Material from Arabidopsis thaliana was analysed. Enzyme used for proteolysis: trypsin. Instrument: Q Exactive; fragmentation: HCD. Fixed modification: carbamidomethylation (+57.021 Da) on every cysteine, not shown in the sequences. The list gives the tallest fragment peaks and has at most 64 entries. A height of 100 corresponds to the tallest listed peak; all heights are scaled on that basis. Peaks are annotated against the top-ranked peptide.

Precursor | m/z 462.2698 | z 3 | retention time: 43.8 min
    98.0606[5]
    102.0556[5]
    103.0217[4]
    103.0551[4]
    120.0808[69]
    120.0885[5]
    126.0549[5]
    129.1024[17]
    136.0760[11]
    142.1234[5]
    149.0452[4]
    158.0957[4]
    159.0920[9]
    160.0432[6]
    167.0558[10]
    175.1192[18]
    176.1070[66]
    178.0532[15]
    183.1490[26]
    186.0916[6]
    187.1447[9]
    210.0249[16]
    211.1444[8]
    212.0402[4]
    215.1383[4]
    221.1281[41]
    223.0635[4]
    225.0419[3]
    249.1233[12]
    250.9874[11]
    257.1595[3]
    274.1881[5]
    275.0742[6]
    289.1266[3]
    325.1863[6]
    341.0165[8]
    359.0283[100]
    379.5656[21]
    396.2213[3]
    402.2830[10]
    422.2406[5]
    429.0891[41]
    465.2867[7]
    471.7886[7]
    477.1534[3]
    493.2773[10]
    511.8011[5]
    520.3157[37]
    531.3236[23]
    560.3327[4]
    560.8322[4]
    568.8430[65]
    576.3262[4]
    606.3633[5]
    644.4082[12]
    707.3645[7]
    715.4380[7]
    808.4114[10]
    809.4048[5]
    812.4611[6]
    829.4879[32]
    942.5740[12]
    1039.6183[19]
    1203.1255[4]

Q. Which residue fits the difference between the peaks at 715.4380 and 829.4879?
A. The peaks are 114.0499 apart, matching asparagine (N) with residue mass 114.0429.

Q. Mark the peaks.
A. {"immonium E": 102.0556, "immonium F": 120.0808, "y1": 175.1192, "int. PL-CO": 183.1490, "int. PL": 211.1444, "a2": 221.1281, "b2": 249.1233, "y2-NH3": 257.1595, "y2": 274.1881, "int. PLN": 325.1863, "y10^3": 379.5656, "int. PLNA": 396.2213, "y3": 402.2830, "int. PPLN": 422.2406, "y8^2": 471.7886, "int. PPLNA": 493.2773, "y9-NH3^2": 511.8011, "y9^2": 520.3157, "y4": 531.3236, "y10-NH3^2": 560.3327, "y10-NH3^2 isotope": 560.8322, "y10^2": 568.8430, "int. PPLNAI": 606.3633, "y5": 644.4082, "y6": 715.4380, "y7-NH3": 812.4611, "y7": 829.4879, "y8": 942.5740, "y9": 1039.6183}

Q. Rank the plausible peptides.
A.
1) FTPPLNAIEKVR (confidence 99%)